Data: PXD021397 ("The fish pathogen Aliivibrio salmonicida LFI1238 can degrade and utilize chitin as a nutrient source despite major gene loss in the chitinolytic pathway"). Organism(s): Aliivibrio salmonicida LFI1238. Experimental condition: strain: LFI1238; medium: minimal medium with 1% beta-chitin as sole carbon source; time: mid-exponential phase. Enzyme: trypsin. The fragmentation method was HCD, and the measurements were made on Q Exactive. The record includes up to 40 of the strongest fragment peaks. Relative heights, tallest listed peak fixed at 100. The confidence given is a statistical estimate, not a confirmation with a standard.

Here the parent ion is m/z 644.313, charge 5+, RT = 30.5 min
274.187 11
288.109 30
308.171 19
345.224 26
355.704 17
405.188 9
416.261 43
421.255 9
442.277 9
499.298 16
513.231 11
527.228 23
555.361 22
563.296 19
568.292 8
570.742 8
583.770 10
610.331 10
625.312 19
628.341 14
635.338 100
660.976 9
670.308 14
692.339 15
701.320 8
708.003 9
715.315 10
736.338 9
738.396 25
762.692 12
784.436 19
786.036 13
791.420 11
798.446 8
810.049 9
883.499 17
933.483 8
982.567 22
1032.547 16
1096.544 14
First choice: AVHIM(ox)GLMSPGGVHSHEDHIYAAVEM(ox)AAVR
Reliability: confident
Modifications: oxidation on M5 and oxidation on M26; Monoisotopic mass: 3216.5267 Da; Explained intensity: 45%; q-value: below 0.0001; Taxon: Aliivibrio salmonicida; Precursor neutral mass: 3216.529 Da; Order taken from the database: A1-H3, M8-H19, A23-V24, V29-R30
Peak assignments:
m/z 416.26: y4
m/z 345.22: y3
m/z 738.40: b7
m/z 308.17: b3
m/z 563.30: y5
m/z 625.31: b6
m/z 499.30: y5-CH4SO
m/z 1032.55: y10-CH4SO
m/z 692.34: y6
m/z 628.34: y6-CH4SO
m/z 670.31: b19+++
m/z 1096.54: y10
m/z 786.04: b22+++
m/z 274.19: y2
m/z 421.26: b4
m/z 708.00: b20+++
m/z 798.45: y8-CH4SO
m/z 568.29: b5
m/z 933.48: y9